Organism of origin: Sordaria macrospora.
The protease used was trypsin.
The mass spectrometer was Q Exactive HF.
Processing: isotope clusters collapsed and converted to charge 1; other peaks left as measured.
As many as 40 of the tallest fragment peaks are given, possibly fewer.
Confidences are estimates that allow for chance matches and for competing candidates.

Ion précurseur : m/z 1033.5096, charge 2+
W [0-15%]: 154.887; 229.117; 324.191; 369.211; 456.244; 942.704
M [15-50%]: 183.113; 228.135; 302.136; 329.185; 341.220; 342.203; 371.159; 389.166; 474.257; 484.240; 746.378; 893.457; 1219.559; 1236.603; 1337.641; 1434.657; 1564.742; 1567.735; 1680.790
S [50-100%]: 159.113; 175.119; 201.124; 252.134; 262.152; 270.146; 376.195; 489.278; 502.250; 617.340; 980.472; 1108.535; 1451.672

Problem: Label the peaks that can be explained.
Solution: 175.12 = y1+; 183.11 = b2-H2O+; 201.12 = b2+; 228.14 = internal IN; 229.12 = internal DI; 262.15 = y2+; 270.15 = b3-H2O+; 302.14 = internal SVD; 329.19 = internal INT; 369.21 = b4-H2O+; 376.20 = y3+; 389.17 = internal SSVD; 474.26 = a5+; 484.24 = b5-H2O+; 489.28 = y4+; 502.25 = b5+; 617.34 = y5+; 746.38 = y6+; 893.46 = y7+; 980.47 = y8+; 1108.54 = y9+; 1219.56 = y10-NH3+; 1236.60 = y10+; 1337.64 = y11+; 1434.66 = y12-NH3+; 1451.67 = y12+; 1564.74 = y13+

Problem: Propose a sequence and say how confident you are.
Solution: LSSVDINTQQSFEQLNSR (secure)

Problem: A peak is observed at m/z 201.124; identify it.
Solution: m/z: 201.124 | Ion: b2+ | Description: the first 2 residues (LS), charge 1+

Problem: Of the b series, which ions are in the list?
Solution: b2 and b5.

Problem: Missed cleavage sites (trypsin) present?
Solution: None.